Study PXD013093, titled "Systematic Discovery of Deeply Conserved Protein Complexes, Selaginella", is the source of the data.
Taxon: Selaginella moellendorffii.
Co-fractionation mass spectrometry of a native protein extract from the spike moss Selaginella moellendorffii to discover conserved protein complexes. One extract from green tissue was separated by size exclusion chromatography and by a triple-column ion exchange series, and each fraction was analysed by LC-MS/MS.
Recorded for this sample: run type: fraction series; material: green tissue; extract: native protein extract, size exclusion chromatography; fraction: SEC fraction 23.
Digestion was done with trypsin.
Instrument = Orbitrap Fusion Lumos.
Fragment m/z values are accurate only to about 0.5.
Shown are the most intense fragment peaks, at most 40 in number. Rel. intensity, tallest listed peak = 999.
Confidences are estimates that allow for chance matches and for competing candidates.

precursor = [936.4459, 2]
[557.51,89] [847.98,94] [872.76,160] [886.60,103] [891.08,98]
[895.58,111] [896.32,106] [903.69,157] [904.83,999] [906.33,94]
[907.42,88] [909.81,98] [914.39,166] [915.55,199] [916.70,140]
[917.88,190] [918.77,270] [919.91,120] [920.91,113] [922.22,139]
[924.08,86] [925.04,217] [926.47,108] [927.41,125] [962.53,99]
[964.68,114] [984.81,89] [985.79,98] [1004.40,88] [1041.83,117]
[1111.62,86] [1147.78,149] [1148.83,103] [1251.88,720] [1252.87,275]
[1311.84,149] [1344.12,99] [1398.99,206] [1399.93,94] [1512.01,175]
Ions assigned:
1041.83 → y8
1251.88 → y10 +PI
1398.99 → y11 +M[Oxidation]
1512.01 → y12 +L
1252.87 → y10 M+1
Peptide matches:
1. AM[Oxidation]AALM[Oxidation]PIFQFYGHDK (0.90)
Modified residues: oxidation on M2 and oxidation on M6; Calculated monoisotopic mass: 1870.8746 Da; Error: +1.4 ppm; Explained intensity: 22%; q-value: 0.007; Observed mass: 1870.877 Da